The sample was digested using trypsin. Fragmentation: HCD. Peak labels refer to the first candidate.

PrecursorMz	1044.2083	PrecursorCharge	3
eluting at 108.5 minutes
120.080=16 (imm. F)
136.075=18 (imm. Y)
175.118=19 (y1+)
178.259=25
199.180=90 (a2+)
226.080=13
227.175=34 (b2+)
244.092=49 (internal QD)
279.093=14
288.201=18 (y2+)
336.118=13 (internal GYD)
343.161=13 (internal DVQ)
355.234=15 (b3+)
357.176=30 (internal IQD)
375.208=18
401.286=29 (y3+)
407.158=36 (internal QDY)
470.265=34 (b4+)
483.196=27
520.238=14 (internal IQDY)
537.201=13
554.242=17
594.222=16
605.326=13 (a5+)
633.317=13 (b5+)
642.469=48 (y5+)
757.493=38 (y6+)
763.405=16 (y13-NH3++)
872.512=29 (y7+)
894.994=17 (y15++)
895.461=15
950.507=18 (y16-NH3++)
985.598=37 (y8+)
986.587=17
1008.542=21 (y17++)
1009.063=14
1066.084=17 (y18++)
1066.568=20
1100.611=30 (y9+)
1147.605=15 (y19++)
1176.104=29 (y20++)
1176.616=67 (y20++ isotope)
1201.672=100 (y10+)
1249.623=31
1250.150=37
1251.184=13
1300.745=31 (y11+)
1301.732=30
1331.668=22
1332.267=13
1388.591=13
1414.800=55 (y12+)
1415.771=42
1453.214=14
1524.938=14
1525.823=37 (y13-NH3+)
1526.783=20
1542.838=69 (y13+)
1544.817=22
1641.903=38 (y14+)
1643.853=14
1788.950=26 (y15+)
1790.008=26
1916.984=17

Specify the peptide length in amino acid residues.
The peptide has 26 residues.

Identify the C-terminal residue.
R (arginine).

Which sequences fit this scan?
- IIQDYFGYDVQFVQNVTDIDDKIILR: 99%

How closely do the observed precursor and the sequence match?
The expected m/z is 1044.2080, making the error +0.3 ppm.

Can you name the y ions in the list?
y1, y2, y3, y5, y6, y7, y8, y9, y10, y11, y12, y13, y14, y15, y17, y18, y19 and y20.

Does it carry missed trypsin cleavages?
1: after K22.